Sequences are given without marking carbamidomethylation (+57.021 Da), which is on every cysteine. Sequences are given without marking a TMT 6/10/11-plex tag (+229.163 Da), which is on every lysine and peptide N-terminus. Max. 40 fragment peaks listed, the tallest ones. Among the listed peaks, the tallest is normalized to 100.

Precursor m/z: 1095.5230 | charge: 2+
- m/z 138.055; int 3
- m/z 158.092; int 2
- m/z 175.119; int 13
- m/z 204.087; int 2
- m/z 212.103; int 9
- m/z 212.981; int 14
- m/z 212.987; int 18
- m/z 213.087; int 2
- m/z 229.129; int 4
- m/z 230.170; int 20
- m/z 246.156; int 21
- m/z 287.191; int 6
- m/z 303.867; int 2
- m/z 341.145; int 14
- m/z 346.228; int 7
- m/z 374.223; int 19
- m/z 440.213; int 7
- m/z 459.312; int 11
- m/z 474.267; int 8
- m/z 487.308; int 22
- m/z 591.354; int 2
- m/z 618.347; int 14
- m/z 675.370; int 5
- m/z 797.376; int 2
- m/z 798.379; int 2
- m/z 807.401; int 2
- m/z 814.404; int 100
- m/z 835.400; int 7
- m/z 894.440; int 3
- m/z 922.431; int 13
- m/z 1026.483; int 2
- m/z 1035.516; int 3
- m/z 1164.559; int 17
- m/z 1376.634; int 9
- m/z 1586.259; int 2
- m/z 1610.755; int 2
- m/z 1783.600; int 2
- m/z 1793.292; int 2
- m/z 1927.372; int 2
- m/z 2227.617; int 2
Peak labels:
175.119: y1
246.156: y2
474.267: y4
814.404: y7
1026.483: y9
287.191: b1
374.223: b2
487.308: b3
618.347: b4
675.370: b5
835.400: b6
922.431: b7
1035.516: b8
1164.559: b9
1376.634: b11
158.092: y1-NH3
229.129: y2-NH3
797.376: y7-NH3
346.228: a2
459.312: a3
807.401: a6
894.440: a7
212.103: int. PN
213.087: int. PD
341.145: int. PNE
440.213: int. PNEV
230.170: cleaved tag
Top candidate: GSLMGCSLEPDPNEVEAR - 99%
PTMs: only the fixed ones
Formula: C87[13C]4H149N24[15N]O33S2
Calculated mass: 2189.0296 Da
Cleavages seen: 13 of 17
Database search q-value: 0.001
Measured neutral mass: 2189.031 Da

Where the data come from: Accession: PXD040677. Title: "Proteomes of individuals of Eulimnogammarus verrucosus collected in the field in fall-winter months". Digestion was done with trypsin. Acquisition instrument: Q Exactive HF. Fragments with a clear isotope pattern were recalculated as singly charged ions.